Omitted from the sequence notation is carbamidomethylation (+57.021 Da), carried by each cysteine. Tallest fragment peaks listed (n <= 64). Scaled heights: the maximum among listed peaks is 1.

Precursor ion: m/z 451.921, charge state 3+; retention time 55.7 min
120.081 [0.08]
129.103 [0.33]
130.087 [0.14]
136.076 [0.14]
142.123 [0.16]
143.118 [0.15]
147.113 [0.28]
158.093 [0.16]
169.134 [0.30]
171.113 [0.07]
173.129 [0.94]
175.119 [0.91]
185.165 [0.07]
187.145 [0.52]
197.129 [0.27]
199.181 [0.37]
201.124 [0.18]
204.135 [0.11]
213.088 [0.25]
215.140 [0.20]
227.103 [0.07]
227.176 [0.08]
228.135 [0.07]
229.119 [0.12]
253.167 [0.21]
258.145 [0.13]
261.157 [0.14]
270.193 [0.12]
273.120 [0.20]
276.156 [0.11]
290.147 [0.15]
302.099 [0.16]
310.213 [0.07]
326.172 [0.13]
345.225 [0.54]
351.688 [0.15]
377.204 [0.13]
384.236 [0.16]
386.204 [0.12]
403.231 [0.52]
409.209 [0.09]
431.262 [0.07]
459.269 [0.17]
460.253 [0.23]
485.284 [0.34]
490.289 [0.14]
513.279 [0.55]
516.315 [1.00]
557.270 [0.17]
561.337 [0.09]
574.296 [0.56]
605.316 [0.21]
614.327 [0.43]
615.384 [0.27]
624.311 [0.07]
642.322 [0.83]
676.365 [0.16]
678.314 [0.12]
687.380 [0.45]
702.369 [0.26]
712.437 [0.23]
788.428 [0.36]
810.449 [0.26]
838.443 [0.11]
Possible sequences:
1. LRNEEPVILDR	secure, 99%
Modified residues: none | Theoretical neutral mass: 1352.7412 Da | Explained intensity: 42% | From protein: tRNA uridine 5-carboxymethylaminomethyl modification enzyme MnmG 2 (mnmG2, Q8RI88) | Residues the ladder does not order: L1-R2
Peak assignments:
ion	m/z
y1	175.119
y2	290.147
y3	403.231
y4	516.315
y5	615.384
y6	712.437
b2	270.193
b3	384.236
b4	513.279
b5	642.322
b7	838.443
y1-NH3	158.093
y2-NH3	273.120
y3-NH3	386.204
b2-NH3	253.167
b5-H2O	624.311
a4	485.284
a5	614.327
a7	810.449
internal PVI	310.213
internal EPV	326.172

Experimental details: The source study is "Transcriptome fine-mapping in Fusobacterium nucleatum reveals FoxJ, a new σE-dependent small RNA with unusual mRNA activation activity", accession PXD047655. Origin (species): Fusobacterium nucleatum subsp. nucleatum ATCC 23726. Sample details: strain: ATCC 23726; material: cells; genome: NZ_CP028109.1. The enzyme used for digestion was trypsin. Acquisition details: instrument Orbitrap Fusion, fragmentation HCD.